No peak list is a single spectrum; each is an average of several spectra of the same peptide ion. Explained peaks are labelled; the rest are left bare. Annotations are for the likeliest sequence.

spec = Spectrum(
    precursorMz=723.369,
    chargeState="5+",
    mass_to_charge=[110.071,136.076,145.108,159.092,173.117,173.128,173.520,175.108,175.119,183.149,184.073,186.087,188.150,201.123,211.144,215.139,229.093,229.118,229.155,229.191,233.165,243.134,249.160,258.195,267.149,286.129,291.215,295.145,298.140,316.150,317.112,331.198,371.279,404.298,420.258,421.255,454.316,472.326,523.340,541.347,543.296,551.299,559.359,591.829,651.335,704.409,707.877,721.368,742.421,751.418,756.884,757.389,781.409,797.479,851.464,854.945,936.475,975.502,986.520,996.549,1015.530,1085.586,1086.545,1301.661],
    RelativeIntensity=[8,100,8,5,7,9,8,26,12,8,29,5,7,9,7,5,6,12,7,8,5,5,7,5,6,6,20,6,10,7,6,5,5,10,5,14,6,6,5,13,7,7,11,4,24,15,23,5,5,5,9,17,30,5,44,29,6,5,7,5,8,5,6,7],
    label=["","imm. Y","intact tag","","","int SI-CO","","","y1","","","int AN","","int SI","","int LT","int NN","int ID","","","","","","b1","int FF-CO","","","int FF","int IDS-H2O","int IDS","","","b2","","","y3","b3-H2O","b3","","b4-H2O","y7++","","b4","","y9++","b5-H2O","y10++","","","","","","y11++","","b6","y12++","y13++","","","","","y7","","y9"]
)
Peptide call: [+144.1021]-LLTSYEYIDSIANNYFFLSEYK[+144.1021]NDVFR
Est. probability: 0.99
Alternatives: none
Chemical formula: C164[13C]6H246N36[15N]2O49
Calculated mass: 3611.8068 Da
Intensity explained: 61%
Backbone bonds with an ion: 13 of 26
Protein match: High molecular weight rhoptry protein 2 (RhopH2, C0H571)
Protein positions: 644-670
Taxon: Plasmodium falciparum
Order not shown by the fragments: Y5-E6, Y7-N14, S19-E20, Y21-D24, V25-F26

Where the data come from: The sample derives from Plasmodium falciparum. The data were collected using HCD fragmentation.